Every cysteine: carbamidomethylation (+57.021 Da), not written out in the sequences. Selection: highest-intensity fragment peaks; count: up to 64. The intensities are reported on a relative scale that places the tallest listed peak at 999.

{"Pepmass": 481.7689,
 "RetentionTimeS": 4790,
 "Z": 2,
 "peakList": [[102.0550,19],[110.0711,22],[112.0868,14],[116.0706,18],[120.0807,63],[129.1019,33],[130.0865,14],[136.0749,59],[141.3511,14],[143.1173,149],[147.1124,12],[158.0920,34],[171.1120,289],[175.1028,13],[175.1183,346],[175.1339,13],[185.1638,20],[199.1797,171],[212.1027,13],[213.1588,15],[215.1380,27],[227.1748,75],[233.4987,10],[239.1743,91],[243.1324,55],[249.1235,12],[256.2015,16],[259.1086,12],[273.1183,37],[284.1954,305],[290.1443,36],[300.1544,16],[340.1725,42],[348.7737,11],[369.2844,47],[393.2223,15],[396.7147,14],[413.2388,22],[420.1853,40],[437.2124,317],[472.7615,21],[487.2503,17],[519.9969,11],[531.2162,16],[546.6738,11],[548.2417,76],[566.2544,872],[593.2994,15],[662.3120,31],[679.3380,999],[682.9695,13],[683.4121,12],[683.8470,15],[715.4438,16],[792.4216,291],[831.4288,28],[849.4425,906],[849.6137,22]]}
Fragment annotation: 175.1183 = y1; 290.1443 = y2; 437.2124 = y3; 566.2544 = y4; 679.3380 = y5; 340.1725 = y5++; 792.4216 = y6; 396.7147 = y6++; 849.4425 = y7; 171.1120 = b2; 284.1954 = b3; 158.0920 = y1-NH3; 273.1183 = y2-NH3; 420.1853 = y3-NH3; 548.2417 = y4-H2O; 662.3120 = y5-NH3; 831.4288 = y7-H2O; 143.1173 = a2; 256.2015 = a3; 472.7615 = precursor-H2O++; 199.1797 = internal-LL-CO; 215.1380 = internal-LE-CO; 227.1748 = internal-LL; 243.1324 = internal-LE; 413.2388 = internal-GLLE; 102.0550 = imm E; 112.0868 = imm R-NH3; 120.0807 = imm F
Matches:
#1 LGLLEFDR | near certain, 99%
Modifications: none | Molecular formula: C44H71N11O13 | Monoisotopic mass: 961.5233 Da | Error: -0.0 ppm | Share of listed intensity explained: 90% | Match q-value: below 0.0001 | Observed mass: 961.523 Da | Residues the ladder does not order: none

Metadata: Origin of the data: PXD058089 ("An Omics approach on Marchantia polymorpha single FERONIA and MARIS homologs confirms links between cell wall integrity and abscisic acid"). The sample originates from Marchantia polymorpha. Sample conditions: run type: fraction series; material: thallus with rhizoids; pooled conditions: Tak-1, Tak-2, Mpfer-1, Mpmri-1; extract: strong cation exchange fractionation; fraction: SCX fraction 8. The digesting enzyme was trypsin. Fragmentation: HCD; instrument: Q Exactive Plus.